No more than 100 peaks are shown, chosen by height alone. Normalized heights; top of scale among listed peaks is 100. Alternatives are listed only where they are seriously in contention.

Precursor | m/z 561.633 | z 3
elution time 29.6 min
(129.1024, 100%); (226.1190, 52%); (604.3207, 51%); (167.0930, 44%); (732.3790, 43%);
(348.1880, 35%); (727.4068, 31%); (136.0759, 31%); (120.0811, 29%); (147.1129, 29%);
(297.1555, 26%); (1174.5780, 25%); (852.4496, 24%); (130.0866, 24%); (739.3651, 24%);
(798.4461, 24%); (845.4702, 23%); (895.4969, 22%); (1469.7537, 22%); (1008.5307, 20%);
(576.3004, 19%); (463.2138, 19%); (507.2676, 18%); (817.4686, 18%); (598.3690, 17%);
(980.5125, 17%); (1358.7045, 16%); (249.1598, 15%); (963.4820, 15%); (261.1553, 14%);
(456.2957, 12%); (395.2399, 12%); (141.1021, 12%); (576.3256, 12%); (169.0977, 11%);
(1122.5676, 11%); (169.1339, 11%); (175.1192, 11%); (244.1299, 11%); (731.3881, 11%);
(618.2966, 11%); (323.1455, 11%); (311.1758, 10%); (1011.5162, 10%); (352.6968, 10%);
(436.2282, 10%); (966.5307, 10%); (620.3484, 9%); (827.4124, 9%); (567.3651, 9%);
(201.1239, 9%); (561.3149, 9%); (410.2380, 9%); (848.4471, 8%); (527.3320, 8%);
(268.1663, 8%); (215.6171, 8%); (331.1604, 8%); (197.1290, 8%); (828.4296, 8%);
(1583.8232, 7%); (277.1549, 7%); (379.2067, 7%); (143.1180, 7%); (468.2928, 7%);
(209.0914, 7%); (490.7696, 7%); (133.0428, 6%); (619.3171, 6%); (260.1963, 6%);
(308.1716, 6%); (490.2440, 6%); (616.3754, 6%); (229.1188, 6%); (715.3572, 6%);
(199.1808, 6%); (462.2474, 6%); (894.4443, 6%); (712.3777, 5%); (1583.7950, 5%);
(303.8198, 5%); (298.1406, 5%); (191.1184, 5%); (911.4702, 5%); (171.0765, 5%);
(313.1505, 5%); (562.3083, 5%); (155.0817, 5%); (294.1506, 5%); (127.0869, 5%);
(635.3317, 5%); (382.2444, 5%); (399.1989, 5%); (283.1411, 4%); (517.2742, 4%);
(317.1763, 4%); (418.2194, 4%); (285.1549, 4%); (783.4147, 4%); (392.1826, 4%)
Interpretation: VPQAIH[Carbamidomethyl]QLYLDSNK
P(correct): 85%
Could also be: none
Elemental formula: C75H119N21O23 | Monoisotopic mass: 1681.8788 Da | Bonds covered: 12 of 13 | Organism: Mus musculus | Precursor neutral mass: 1681.877 Da
Annotation: 147.1129 is y1, 261.1553 is y2, 348.1880 is y3, 463.2138 is y4, 576.3004 is y5, 739.3651 is y6, 852.4496 is y7, 980.5125 is y8, 1174.5780 is y9, 1358.7045 is y11, 1583.8232 is y13, 197.1290 is b2, 129.1024 is y1-H2O, 130.0866 is y1-NH3, 244.1299 is y2-NH3, 331.1604 is y3-NH3, 418.2194 is y7-NH3 2+, 963.4820 is y8-NH3, 635.3317 is y10-H2O 2+, 1469.7537 is y12-NH3, 783.4147 is y13-H2O 2+, 169.1339 is a2, 297.1555 is PQA internal, 379.2067 is AIH[Carbamidomethyl] internal, 392.1826 is YLD internal, 410.2380 is PQAI internal, 436.2282 is IH[Carbamidomethyl]Q internal, 507.2676 is QAIH[Carbamidomethyl] internal, 604.3207 is PQAIH[Carbamidomethyl] internal, 732.3790 is PQAIH[Carbamidomethyl]Q internal, 136.0759 is immonium Y

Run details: Sample origin: Mus musculus. Conditions of this sample: strain: C57BL/6; material: knee joint cartilage; health: osteoarthritis (anterior cruciate ligament transection). The peptides result from digestion with trypsin. What were the spectra measured on? Q Exactive HF.